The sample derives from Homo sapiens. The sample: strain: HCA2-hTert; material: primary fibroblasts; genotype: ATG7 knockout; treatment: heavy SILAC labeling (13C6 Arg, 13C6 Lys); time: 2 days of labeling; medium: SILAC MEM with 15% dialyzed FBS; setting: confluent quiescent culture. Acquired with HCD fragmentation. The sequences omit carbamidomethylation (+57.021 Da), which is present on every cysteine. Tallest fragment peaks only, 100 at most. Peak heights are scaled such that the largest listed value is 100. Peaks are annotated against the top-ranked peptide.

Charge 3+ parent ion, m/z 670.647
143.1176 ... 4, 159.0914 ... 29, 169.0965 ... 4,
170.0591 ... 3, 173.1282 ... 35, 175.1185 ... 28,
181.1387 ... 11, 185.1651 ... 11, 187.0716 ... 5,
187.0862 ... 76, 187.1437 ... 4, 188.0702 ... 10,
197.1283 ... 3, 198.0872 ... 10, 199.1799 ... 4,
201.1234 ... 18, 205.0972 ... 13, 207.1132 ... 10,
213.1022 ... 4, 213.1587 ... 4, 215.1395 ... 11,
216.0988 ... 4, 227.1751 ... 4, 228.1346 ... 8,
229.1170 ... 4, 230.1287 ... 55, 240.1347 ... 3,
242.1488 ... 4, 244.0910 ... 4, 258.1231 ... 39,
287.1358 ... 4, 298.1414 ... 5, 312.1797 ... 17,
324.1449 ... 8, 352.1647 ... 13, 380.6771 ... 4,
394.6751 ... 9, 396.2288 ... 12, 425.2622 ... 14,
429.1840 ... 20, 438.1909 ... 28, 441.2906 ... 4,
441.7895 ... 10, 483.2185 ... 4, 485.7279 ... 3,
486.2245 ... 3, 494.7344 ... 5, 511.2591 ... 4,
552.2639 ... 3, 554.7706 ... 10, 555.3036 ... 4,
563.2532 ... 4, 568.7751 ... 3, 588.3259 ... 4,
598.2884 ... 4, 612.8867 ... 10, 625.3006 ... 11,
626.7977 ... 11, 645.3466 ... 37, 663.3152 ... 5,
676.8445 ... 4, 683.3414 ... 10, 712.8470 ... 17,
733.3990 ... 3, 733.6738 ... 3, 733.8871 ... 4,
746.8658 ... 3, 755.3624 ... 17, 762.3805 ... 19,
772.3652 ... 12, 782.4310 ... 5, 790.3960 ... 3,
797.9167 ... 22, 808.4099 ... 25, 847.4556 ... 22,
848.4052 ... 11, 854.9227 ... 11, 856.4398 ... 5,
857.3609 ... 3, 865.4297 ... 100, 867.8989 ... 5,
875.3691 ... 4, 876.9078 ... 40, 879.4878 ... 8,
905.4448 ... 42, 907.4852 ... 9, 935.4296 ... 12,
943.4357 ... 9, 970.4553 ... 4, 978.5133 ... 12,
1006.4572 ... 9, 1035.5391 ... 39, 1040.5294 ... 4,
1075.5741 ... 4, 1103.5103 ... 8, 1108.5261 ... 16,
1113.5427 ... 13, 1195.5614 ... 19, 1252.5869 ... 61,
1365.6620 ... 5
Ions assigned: y7 865.4297 | y11 1252.5869 | a2 230.1287 | y17(2+) 876.9078 | y9 1035.5391 | b2 258.1231 | y5 645.3466 | internal SL-CO 173.1282 | W immonium 159.0914 | y1 175.1185 | y6 808.4099 | y10 1195.5614 | internal SL 201.1234 | y14(2+) 755.3624 | y2 312.1797 | y3 425.2622 | y8 978.5133 | y11(2+) 626.7977 | y16(2+) 848.4052 | y12(2+) 683.3414 | internal GIG 228.1346 | internal GE 187.0716 | y17-H2O(2+) 867.8989 | y12 1365.6620 | y10(2+) 598.2884 | internal GGE 244.0910 | y4 588.3259
Top candidate: AWGGEGSLGCGIGYGYLHR (confidence 0.99)
Theoretical neutral mass: 2008.9214 Da; Matched intensity: 49%; Observed mass: 2008.919 Da